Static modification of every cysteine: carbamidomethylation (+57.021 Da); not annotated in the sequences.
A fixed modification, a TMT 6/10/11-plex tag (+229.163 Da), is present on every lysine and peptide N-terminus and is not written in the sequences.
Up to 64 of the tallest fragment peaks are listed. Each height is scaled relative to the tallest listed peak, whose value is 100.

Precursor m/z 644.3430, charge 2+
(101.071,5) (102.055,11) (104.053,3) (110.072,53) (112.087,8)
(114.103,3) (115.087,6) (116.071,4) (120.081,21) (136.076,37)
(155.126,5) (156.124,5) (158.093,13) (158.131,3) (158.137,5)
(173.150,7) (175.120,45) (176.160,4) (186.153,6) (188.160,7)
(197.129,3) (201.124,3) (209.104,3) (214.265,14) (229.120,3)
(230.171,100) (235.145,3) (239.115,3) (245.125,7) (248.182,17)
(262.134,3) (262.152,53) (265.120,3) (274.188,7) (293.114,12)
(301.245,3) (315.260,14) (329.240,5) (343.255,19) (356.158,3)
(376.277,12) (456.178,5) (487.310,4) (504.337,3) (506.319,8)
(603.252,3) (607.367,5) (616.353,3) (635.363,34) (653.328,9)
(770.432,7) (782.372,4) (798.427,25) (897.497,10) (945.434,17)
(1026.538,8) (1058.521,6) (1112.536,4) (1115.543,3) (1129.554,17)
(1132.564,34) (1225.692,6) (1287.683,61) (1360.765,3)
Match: IYEYVESR
Confidence: high, 99%
Modifications: only the fixed ones
Chemical formula: C56[13C]4H91N12[15N]O18
Monoisotopic mass: 1286.6710 Da
Intensity explained: 61%
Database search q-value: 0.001
Species: Homo sapiens
Precursor neutral mass: 1286.671 Da
Residues the ladder does not order: none
Identified fragments: 175.120 [y1], 262.152 [y2], 653.328 [y5], 782.372 [y6], 945.434 [y7], 343.255 [b1], 506.319 [b2], 635.363 [b3], 798.427 [b4], 897.497 [b5], 1026.538 [b6], 158.093 [y1-NH3], 245.125 [y2-NH3], 315.260 [a1], 607.367 [a3], 770.432 [a4], 1287.683 [p], 456.178 [int(YEY)], 102.055 [imm. E], 112.087 [imm. R-NH3], 136.076 [imm. Y], 230.171 [intact tag]

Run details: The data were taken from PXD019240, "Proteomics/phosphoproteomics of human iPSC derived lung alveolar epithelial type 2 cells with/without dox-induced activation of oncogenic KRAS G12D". Source species: Homo sapiens. Proteolysis was carried out with trypsin. Analysis was carried out on Q Exactive HF-X. These are deconvoluted peaks, so an ion of higher charge, the precursor included, can appear at its 1+ m/z.